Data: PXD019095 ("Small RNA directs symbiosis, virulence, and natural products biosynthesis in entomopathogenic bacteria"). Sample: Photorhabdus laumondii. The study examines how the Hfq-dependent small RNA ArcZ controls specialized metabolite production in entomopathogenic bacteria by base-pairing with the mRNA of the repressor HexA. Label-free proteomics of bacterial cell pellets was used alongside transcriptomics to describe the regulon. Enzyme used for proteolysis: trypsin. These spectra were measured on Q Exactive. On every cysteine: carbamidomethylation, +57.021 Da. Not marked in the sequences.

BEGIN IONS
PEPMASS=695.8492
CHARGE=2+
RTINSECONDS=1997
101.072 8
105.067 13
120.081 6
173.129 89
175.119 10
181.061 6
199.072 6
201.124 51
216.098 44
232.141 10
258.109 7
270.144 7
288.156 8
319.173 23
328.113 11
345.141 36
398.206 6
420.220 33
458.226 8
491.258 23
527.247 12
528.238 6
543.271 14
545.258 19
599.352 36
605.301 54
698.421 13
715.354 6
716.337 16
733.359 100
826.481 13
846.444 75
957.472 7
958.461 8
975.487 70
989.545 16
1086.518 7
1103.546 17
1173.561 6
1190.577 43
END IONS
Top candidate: SLSQEIQNATSGR (firm, 99%)
Formula: C55H95N19O23
Calculated monoisotopic mass: 1389.6848 Da
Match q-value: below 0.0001
Protein: Cell division protein ZapB (zapB, Q7MYB8)
Location: 36-48
Protein's organism: Photorhabdus laumondii
Order taken from the database: S1-L2
Matched peaks: y1 = 175.119, y2 = 232.141, y3 = 319.173, y4 = 420.220, y5 = 491.258, y6 = 605.301, y7 = 733.359, y8 = 846.444, y9 = 975.487, y10 = 1103.546, y11 = 1190.577, b2 = 201.124, b3 = 288.156, b5 = 545.258, y7-18 = 715.354, y7-17 = 716.337, y9-18 = 957.472, y9-17 = 958.461, y10-17 = 1086.518, y10-18^2 = 543.271, y11-17 = 1173.561, b3-18 = 270.144, b4-18 = 398.206, b5-18 = 527.247, a2 = 173.129, int(SQ) = 216.098, int(QE) = 258.109, int(SQE) = 345.141, int(LSQE) = 458.226, immonium Q = 101.072